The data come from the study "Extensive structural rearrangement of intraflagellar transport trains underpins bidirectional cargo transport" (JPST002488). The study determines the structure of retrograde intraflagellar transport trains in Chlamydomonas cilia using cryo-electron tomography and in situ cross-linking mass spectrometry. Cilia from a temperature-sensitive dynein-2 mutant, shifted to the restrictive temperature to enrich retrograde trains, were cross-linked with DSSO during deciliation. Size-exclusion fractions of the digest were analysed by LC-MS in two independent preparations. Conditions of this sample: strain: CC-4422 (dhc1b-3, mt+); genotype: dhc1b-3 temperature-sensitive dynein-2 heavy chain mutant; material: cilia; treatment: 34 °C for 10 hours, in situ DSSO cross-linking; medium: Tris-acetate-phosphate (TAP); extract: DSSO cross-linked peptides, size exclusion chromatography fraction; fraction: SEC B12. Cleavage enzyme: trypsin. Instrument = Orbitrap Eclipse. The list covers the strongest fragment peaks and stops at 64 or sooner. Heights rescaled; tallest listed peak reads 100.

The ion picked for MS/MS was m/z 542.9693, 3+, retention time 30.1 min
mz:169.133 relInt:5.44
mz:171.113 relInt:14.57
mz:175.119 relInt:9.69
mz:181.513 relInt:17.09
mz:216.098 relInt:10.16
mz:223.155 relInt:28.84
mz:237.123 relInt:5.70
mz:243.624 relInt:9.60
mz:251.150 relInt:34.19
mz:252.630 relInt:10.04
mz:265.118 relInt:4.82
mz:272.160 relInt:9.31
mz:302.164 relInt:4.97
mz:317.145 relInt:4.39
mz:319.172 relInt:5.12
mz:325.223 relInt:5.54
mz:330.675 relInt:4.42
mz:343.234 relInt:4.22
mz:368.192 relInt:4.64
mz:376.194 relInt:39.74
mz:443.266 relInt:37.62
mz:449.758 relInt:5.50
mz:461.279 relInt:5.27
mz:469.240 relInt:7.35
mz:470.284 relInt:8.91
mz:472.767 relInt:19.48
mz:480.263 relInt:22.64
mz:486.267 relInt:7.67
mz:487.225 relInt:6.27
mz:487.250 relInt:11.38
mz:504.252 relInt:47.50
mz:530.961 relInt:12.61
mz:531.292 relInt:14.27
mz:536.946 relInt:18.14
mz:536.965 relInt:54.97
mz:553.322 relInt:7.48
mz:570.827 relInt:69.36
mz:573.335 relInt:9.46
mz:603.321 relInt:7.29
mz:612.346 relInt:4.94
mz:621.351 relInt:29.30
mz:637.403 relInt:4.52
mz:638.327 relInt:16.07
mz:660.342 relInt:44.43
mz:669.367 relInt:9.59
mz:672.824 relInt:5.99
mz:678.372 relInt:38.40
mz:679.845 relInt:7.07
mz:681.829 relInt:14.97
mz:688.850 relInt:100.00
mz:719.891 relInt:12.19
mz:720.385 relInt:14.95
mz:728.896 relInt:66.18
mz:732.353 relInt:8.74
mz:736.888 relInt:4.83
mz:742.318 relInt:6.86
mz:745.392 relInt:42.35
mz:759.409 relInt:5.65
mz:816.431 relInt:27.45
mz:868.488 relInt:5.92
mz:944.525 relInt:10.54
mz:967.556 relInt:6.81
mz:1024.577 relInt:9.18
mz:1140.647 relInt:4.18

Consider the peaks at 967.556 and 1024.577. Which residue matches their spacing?
The difference is 57.021, which corresponds to glycine (G), residue mass 57.021.

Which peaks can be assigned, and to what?
171.113: b2
175.119: y1
216.098: internal-TN
243.624: y5-H2O 2+
252.630: y5 2+
272.160: b3
302.164: y6 2+
317.145: internal-TNT
319.172: y3
325.223: internal-PVK
330.675: y7 2+
368.192: b4-H2O
376.194: y4
469.240: b5-H2O
472.767: y10 2+
486.267: y15 3+
487.225: y5-NH3
487.250: b5
504.252: y5
536.965: p-H2O 3+
553.322: b12-H2O 2+
570.827: y12 2+
603.321: y6
612.346: y13-H2O 2+
621.351: y13 2+
660.342: y7
669.367: y14-H2O 2+
678.372: y14 2+
719.891: y15-H2O 2+
720.385: y15-NH3 2+
728.896: y15 2+
759.409: y8
816.431: y9
868.488: b9
944.525: y10
967.556: b10
1024.577: b11
1140.647: y12

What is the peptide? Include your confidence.
GLTNTPVKGVGVQGGSR [99%]